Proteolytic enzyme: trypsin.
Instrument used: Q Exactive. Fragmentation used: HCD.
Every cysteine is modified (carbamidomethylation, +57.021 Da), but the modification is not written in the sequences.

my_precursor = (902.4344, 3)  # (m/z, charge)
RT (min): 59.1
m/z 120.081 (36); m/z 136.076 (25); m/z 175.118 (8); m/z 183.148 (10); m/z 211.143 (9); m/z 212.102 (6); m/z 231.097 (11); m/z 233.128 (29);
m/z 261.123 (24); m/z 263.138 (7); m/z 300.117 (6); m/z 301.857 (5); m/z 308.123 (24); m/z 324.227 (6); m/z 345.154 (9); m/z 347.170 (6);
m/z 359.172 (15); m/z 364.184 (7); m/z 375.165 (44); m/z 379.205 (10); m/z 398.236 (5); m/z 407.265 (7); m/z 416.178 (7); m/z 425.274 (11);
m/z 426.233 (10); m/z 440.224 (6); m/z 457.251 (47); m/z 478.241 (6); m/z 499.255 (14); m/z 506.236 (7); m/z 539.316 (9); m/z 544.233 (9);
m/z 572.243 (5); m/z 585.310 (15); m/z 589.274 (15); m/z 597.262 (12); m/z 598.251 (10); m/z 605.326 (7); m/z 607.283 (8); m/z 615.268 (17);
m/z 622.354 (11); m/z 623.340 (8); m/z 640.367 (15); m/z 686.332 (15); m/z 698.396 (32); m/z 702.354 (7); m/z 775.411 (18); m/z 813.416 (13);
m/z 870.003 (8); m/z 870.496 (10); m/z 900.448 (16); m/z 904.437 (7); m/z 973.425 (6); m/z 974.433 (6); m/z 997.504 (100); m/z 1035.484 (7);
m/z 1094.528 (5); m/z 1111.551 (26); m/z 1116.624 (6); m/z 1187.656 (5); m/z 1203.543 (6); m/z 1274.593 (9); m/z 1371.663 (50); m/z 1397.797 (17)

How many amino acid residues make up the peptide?
Its length is 24 residues.

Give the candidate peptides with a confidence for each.
1. TEGQQAPFNFTLPYNPSDIQPNAR, probability 99%

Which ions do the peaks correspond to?
y9 = 997.504, y12 = 1371.663, y4 = 457.251, int PYN = 375.165, immonium F = 120.081, y6 = 698.396, int PY-CO = 233.128, y10 = 1111.551, immonium Y = 136.076, int PY = 261.123, b6 = 615.268, y8 = 900.448, int PFN = 359.172, y12^2+ = 686.332, y5 = 585.310, y9^2+ = 499.255, y7 = 813.416, b6-H2O = 597.262, b2 = 231.097, int LP-CO = 183.148, b6-NH3 = 598.251, y11 = 1274.593, int LP = 211.143, b5 = 544.233, int PFNFT = 607.283, y1 = 175.118, b4 = 416.178, int PFNF = 506.236, int PSD = 300.117, y4-NH3 = 440.224, b9 isotope = 974.433, b9 = 973.425, b11-H2O = 1203.543, int NP = 212.102, y10-NH3 = 1094.528